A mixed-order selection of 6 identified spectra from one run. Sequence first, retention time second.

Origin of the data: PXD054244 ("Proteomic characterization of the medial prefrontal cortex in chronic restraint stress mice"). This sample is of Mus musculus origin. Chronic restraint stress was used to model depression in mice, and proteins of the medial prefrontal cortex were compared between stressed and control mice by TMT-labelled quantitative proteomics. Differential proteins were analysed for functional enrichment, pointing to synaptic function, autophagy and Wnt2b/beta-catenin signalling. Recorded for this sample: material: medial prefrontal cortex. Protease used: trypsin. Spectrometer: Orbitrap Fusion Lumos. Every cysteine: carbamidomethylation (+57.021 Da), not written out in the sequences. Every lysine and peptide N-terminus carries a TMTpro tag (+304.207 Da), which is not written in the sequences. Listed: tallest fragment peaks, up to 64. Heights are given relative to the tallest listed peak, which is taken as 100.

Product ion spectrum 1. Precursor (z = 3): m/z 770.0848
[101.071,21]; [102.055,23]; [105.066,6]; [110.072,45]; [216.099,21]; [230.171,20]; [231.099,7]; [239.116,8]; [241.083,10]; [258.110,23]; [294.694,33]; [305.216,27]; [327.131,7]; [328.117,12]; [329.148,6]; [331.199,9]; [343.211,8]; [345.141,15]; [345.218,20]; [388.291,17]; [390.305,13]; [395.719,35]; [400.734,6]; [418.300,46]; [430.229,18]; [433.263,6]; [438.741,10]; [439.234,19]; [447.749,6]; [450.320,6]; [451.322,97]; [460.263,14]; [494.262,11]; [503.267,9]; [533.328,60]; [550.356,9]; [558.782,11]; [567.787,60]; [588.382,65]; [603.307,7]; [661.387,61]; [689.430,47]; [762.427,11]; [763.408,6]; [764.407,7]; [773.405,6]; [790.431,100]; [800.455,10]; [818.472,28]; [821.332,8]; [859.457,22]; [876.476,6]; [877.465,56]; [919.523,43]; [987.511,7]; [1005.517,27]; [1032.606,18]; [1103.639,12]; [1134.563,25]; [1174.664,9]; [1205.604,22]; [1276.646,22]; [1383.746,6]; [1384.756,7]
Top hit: IDQESQEAALTETHK, probability 99%
Peak identities:
451.32	y1
588.38	y2
294.69	y2(2+)
689.43	y3
345.22	y3(2+)
818.47	y4
919.52	y5
460.26	y5(2+)
1032.61	y6
1103.64	y7
418.30	b1
533.33	b2
661.39	b3
790.43	b4
877.47	b5
1005.52	b6
1134.56	b7
1205.60	b8
1276.65	b9
800.46	y4-18
400.73	y4-18(2+)
773.41	b4-17
859.46	b5-18
987.51	b6-18
390.31	a1
764.41	prec-17(3+)
216.10	internal SQ
231.10	internal TE
239.12	internal TH
258.11	internal QE
327.13	internal QES-18
329.15	internal QEA
345.14	internal QES
101.07	Q immonium
102.06	E immonium
110.07	H immonium
305.22	tag ion
Eluted at 30.3 min

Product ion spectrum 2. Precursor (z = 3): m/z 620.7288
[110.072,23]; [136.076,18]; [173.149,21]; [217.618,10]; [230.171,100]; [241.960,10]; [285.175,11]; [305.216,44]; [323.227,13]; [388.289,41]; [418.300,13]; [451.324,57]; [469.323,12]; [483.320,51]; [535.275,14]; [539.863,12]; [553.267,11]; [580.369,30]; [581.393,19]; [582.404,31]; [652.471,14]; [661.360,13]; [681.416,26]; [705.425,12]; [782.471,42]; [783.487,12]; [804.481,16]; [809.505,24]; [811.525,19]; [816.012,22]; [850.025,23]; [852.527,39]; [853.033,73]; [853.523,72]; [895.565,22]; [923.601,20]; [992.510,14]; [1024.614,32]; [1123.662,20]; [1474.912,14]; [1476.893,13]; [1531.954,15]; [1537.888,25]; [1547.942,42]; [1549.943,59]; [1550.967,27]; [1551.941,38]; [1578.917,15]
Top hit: KVEITTEK, probability 99%
Peak identities:
451.32	y1
580.37	y2
681.42	y3
782.47	y4
1123.66	y7
483.32	b3(2+)
539.86	b4(2+)
705.43	b7(2+)
581.39	b5-18(2+)
305.22	tag ion
Eluted at 28.4 min

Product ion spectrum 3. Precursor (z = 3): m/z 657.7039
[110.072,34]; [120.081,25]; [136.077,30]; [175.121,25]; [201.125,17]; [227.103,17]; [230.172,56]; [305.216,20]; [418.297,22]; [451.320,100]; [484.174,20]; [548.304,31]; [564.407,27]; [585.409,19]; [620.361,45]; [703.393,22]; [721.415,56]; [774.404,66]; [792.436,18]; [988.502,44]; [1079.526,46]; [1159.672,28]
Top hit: SLDTAGDDINTIK, probability 99%
Peak identities:
451.32	y1
564.41	y2
620.36	b3
721.42	b4
792.44	b5
1079.53	b8
703.39	b4-18
305.22	tag ion
Eluted at 37.7 min

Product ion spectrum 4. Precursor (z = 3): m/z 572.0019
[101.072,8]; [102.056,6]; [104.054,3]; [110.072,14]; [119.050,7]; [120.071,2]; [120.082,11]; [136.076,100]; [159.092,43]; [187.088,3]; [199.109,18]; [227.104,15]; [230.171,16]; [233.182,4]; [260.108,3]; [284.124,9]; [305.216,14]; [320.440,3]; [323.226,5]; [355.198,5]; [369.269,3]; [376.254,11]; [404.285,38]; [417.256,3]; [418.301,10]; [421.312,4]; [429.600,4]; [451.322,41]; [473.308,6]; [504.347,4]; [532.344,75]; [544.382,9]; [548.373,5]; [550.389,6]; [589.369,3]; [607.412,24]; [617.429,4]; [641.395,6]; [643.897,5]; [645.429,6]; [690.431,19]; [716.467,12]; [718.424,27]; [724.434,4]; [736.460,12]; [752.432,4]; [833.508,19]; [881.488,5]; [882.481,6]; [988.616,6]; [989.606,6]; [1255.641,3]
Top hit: VQWYPEGVK, probability 99%
Peak identities:
451.32	y1
550.39	y2
607.41	y3
736.46	y4
833.51	y5
417.26	y5(2+)
404.29	b1
532.34	b2
718.42	b3
881.49	b4
504.35	a2
690.43	a3
199.11	internal PE-28
227.10	internal PE
284.12	internal PEG
101.07	Q immonium
102.06	E immonium
136.08	Y immonium
159.09	W immonium
305.22	tag ion
Eluted at 41.5 min

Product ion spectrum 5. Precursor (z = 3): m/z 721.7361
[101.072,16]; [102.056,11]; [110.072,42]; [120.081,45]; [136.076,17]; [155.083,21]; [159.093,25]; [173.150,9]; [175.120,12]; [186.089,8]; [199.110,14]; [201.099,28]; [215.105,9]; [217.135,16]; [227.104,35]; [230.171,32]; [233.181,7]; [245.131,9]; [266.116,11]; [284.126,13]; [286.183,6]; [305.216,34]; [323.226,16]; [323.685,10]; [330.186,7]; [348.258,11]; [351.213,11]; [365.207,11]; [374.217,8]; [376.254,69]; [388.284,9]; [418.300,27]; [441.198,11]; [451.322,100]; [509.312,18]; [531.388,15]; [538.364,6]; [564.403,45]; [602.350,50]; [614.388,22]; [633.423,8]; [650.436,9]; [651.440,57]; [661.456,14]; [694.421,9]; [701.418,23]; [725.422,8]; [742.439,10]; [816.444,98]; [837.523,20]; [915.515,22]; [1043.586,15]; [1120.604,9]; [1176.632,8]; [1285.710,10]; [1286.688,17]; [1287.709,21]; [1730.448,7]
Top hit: APEVDVQGPEWSLK, probability 99%
Peak identities:
451.32	y1
564.40	y2
651.44	y3
837.52	y4
376.25	b1
602.35	b3
701.42	b4
816.44	b5
915.52	b6
1043.59	b7
633.42	y3-18
348.26	a1
155.08	internal GP
186.09	internal QG
199.11	internal PE-28
215.11	internal VD
227.10	internal PE
266.12	internal GPE-18
284.13	internal GPE
441.20	internal PEVD
101.07	Q immonium
102.06	E immonium
159.09	W immonium
305.22	tag ion
Eluted at 45.2 min

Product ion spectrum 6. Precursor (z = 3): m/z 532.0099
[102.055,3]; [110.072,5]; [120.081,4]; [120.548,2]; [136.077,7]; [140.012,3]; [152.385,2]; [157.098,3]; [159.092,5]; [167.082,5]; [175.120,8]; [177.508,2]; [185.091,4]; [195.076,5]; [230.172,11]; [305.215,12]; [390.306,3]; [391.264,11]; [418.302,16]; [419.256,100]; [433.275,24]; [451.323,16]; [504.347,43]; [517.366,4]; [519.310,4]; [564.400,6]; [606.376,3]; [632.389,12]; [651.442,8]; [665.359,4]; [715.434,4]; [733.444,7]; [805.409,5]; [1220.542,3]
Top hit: LVDTLPSIK, probability 99%
Peak identities:
451.32	y1
564.40	y2
651.44	y3
418.30	b1
517.37	b2
632.39	b3
733.44	b4
715.43	b4-18
390.31	a1
305.22	tag ion
Eluted at 45.6 min